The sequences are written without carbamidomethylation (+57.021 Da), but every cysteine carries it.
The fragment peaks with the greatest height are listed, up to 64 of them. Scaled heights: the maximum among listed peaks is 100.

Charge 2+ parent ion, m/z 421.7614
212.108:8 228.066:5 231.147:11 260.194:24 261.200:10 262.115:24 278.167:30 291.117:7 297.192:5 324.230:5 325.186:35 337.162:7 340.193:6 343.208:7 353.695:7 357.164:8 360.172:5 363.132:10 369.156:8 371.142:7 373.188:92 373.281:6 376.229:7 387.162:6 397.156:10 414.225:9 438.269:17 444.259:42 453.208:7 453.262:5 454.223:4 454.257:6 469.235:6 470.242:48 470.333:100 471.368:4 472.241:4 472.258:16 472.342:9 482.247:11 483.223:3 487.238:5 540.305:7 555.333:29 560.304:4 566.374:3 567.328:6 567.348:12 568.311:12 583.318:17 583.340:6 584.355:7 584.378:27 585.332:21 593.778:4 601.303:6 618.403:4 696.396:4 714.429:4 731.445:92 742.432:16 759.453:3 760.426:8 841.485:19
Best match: not identified
Neutral mass: 841.508 Da

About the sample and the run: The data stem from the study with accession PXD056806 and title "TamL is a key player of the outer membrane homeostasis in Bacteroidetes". The sample was taken from Flavobacterium johnsoniae. Sample details: medium: CYE medium. Protease: trypsin. Acquired on timsTOF Pro.